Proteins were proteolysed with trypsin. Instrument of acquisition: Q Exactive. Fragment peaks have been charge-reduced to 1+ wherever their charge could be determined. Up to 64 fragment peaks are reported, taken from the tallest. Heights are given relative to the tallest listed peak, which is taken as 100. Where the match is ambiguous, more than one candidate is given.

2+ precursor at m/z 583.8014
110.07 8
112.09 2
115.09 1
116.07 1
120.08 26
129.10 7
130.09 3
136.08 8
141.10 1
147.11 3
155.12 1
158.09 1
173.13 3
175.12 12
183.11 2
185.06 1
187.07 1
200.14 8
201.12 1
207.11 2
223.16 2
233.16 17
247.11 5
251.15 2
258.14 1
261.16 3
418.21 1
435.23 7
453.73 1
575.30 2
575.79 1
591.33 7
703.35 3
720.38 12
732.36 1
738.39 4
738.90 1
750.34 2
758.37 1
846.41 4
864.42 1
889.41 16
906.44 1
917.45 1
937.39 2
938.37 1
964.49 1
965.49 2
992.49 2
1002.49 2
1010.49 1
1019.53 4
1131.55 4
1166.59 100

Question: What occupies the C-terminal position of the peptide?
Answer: Arginine (R).

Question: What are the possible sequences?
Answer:
#1 FLGEERPYR: near certain, 99%

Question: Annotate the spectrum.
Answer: 175.12 y_1; 435.23 y_3; 591.33 y_4; 720.38 y_5; 906.44 y_7; 453.73 y_7++; 1019.53 y_8; 261.16 b_2; 732.36 b_6; 992.49 b_8; 158.09 y_1-NH3; 418.21 y_3-NH3; 703.35 y_5-NH3; 889.41 y_7-NH3; 1002.49 y_8-NH3; 233.16 a_2; 964.49 a_8; 1166.59 parent; 187.07 internal GE; 112.09 immonium R-NH3; 120.08 immonium F; 136.08 immonium Y

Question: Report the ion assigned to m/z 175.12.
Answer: m/z 175.12 is labelled y_1, which refers to the last residue (R), charge 1+.